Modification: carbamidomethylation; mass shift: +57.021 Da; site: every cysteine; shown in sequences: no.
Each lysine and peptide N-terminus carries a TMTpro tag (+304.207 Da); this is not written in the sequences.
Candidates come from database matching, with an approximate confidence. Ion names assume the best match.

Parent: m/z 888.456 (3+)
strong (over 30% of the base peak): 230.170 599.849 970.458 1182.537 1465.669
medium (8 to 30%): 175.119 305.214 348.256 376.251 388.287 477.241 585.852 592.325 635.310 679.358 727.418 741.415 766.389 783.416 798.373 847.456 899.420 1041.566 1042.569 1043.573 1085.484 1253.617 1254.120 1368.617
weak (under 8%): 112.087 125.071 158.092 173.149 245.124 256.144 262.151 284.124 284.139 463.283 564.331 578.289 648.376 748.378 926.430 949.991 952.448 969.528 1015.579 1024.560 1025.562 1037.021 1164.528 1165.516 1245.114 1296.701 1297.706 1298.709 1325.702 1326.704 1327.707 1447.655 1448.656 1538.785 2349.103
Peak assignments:
175.119 → y1 +R
262.151 → y2 +S
477.241 → y5 +GSA
578.289 → y6 +T
635.310 → y7 +G
798.373 → y8 +Y
899.420 → y9 +T
970.458 → y10 +A
1085.484 → y11 +D
1182.537 → y12 +P
1368.617 → y13 +W
1465.669 → y14 +P
376.251 → b1 +A
463.283 → b2 +S
592.325 → b3 +E
679.358 → b4 +S
766.389 → b5 +S
599.849 → b6^2 +K
648.376 → b7^2 +P
741.415 → b8^2 +W
847.456 → b10^2 +PD
1245.114 → b19^2
158.092 → y1-17
245.124 → y2-17
952.448 → y10-18
1164.528 → y12-18
1165.516 → y12-17
1447.655 → y14-18
748.378 → b5-18
348.256 → a1
564.331 → a3
256.144 → int PW-28
284.124 → int PDA
284.139 → int PW
112.087 → imm(R-17)
305.214 → intact tag
1448.656 → y14-18+i
Peptide: ASESSKPWPDATYGTGSASR
Reliability: 0.99
Elemental formula: C103[13C]14H181N27[15N]4O39; Calculated monoisotopic mass: 2662.3484 Da; Backbone bonds with an ion: 17 of 19; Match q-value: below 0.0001; Protein: Thyroid hormone receptor-associated protein 3 (THRAP3, Q9Y2W1); Location: 216-235

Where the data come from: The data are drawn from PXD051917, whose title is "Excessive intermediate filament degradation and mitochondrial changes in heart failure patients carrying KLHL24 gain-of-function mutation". The specimen is from Homo sapiens. Protein digestion was performed with trypsin. These are HCD spectra acquired on Orbitrap Exploris 480.